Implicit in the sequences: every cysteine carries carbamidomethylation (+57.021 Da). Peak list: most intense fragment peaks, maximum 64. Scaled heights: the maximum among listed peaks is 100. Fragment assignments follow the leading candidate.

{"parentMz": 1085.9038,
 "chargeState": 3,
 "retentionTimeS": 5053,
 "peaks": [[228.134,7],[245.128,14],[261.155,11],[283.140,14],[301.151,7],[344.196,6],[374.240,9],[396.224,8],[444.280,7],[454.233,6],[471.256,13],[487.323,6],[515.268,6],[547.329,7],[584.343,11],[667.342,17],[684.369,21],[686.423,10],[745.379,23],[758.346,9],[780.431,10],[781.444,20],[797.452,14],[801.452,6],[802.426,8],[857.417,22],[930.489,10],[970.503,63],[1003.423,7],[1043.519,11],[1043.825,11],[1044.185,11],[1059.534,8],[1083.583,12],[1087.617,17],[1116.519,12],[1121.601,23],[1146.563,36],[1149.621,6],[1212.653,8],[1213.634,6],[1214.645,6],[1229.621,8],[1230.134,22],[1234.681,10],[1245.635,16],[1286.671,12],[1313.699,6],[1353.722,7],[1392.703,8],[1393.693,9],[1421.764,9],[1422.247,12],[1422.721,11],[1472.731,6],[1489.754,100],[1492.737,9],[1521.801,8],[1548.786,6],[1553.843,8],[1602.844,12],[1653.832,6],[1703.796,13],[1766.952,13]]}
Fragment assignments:
261.16 y2
374.24 y3
487.32 y4
686.42 y6
801.45 y7
930.49 y8
1059.53 y9
1146.56 y10
1245.64 y11
1392.70 y12
1489.75 y13
745.38 y13²⁺
1602.84 y14
1230.13 y22²⁺
1286.67 y23²⁺
1521.80 y28²⁺
301.15 b3
471.26 b5
684.37 b7
797.45 b8
1766.95 b17
1472.73 y13-NH3
283.14 b3-H2O
396.22 b4-H2O
454.23 b5-NH3
667.34 b7-NH3
780.43 b8-NH3
228.13 int(LN)
245.13 int(PF)
344.20 int(PFV)
515.27 int(PASMK)
Matches:
1. NVSLGNVIPASMKQDVIPFVSEEDQALLNK | very high, 99%
PTMs: none | Elemental formula: C143H235N37O47S | Precursor error: +1.2 ppm | Explained intensity: 54% | Bonds covered: 17 of 29 | Species: Nasonia vitripennis | Observed mass: 3254.690 Da | Order not shown by the fragments: N1-V2, L4-G5, N6-V7, P9-V16, Q25-A26, N29-K30

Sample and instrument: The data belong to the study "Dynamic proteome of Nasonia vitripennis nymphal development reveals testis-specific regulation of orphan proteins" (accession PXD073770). The biological material was derived from Nasonia vitripennis. Digestion enzyme: trypsin. Acquired on Q Exactive HF.